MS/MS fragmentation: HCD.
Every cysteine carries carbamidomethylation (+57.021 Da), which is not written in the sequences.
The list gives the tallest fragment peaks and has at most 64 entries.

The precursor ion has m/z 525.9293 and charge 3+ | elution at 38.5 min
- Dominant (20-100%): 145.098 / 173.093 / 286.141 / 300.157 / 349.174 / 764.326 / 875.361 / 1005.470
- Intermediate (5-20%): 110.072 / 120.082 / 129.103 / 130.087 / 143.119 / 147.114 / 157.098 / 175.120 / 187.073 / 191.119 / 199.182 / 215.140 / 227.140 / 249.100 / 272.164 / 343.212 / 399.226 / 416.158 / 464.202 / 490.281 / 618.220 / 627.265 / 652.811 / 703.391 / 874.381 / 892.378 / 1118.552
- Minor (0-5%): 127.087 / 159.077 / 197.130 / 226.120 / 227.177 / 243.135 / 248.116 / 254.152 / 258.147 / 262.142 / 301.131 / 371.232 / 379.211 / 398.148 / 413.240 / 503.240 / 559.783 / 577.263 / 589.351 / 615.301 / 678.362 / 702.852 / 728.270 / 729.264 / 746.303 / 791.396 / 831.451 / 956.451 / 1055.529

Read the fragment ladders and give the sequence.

Precursor m/z 525.9293, charge 3+, neutral mass 1574.766 Da.

y series read C-terminus first; origin at water plus a proton (19.018):
y1 147.114: +128.096 = K
y2 262.142: +115.028 = D
y3 349.174: +87.032 = S
y4 464.202: +115.028 = D
y5 627.265: +163.063 = Y
y6 764.326: +137.061 = H
y7 892.378: +128.052 = Q
y8 1005.470: +113.092 = L/I
y9 1118.552: +113.082 = L/I
From the last y ion up to MH+: 457.22 = residues left unassigned

b series, read from the N-terminus, beginning at a proton (1.007):
b2 173.093: +172.086 = perhaps A + T (order unknown)
b3 272.164: +99.071 = V

Across the two ladders, b 272.164 to the complement of y 1118.552: 186.06 = perhaps W, or A + D, or E + G (order unknown)

These singly charged ions give only part of the sequence: <gap 172.086>V<gap 186.06>LLQHYDSDK. Leu and Ile weigh the same, so both are written L.

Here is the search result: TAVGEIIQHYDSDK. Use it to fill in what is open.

TA weighs 172.085, for the gap of 172.086.
GE weighs 186.064, for the gap of 186.06.
The peptide's calculated mass is 1574.758 Da.

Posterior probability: 99%
Matched peaks:
mz,ion
147.11,y1+
262.14,y2+
349.17,y3+
464.20,y4+
627.27,y5+
764.33,y6+
892.38,y7+
1005.47,y8+
503.24,y8++
1118.55,y9+
559.78,y9++
652.81,y11++
173.09,b2+
272.16,b3+
129.10,y1-H2O+
130.09,y1-NH3+
874.38,y7-H2O+
875.36,y7-NH3+
615.30,y10-H2O++
254.15,b3-H2O+
145.10,a2+
157.10,int VG
159.08,int GE-CO
187.07,int GE
199.18,int II-CO
215.14,int EI-CO
227.18,int II
243.14,int EI
286.14,int VGE
300.16,int GEI
301.13,int HY
379.21,int IQH
399.23,int VGEI
413.24,int GEII
416.16,int HYD
110.07,immonium H